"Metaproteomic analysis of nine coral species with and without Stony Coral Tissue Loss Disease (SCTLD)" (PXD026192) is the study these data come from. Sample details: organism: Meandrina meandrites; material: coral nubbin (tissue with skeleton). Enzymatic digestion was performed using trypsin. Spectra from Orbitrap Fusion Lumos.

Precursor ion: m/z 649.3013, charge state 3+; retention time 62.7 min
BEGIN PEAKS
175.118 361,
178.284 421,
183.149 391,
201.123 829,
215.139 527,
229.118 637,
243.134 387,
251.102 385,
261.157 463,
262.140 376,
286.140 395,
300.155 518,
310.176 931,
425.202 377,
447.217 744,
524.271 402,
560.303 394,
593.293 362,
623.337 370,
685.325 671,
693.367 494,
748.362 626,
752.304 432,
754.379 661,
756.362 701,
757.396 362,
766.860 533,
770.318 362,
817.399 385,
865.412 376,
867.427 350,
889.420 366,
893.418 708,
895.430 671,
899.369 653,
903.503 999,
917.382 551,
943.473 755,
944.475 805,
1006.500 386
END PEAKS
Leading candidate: ELDHMGSFFQMVVDYK [firm, 99%]
Error: +3.6 ppm
Share of listed intensity explained: 29%
Bond coverage: 8 of 15
Measured neutral mass: 1944.882 Da
Residues whose order the peaks leave open: E1-L2, D3-S7, F9-Q10, Y15-K16
Identified fragments:
y2	310.176
y6	754.379
b8-H2O	899.369
b8	917.382
a2	215.139
b7-H2O	752.304
y4	524.271
b2	243.134
y3	425.202
y7-NH3	865.412
y5	623.337
b7	770.318